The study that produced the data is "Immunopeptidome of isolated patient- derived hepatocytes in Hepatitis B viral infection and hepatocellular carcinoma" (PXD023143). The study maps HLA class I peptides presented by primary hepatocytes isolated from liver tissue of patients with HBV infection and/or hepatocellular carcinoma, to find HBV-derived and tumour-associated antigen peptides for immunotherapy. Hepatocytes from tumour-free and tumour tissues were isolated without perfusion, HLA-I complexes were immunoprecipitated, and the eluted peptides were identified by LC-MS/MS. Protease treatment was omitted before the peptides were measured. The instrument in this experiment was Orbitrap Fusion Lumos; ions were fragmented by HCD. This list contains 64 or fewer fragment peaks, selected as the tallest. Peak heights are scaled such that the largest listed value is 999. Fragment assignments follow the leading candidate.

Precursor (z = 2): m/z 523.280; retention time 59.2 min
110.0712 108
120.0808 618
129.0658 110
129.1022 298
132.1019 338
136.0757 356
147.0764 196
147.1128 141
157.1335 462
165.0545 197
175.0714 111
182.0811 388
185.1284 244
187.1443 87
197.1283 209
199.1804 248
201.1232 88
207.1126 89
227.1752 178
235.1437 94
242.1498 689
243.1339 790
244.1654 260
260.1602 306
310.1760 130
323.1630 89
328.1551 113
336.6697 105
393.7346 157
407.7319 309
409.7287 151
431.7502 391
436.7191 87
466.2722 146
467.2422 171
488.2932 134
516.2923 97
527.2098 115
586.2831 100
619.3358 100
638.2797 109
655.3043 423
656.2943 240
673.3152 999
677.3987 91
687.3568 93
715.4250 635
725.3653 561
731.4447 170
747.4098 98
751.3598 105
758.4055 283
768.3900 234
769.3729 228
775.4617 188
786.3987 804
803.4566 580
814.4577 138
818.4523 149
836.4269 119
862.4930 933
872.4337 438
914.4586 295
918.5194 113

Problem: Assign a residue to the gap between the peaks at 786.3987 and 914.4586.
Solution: The spacing of 128.0599 matches glutamine (Q), whose residue mass is 128.0586.

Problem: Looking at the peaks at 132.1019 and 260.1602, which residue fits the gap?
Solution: For a gap of 128.0583, the match is glutamine (Q), with residue mass 128.0586.

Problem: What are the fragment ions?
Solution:
* 132.1019 = y1
* 260.1602 = y2
* 586.2831 = b5
* 673.3152 = b6
* 786.3987 = b7
* 914.4586 = b8
* 242.1498 = y2-H2O
* 243.1339 = y2-NH3
* 655.3043 = b6-H2O
* 656.2943 = b6-NH3
* 328.1551 = b6-H2O 2+
* 768.3900 = b7-H2O
* 769.3729 = b7-NH3
* 758.4055 = a7

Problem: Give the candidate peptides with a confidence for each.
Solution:
  KLDDNSIQL (99%)

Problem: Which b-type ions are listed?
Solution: b5, b6, b7 and b8.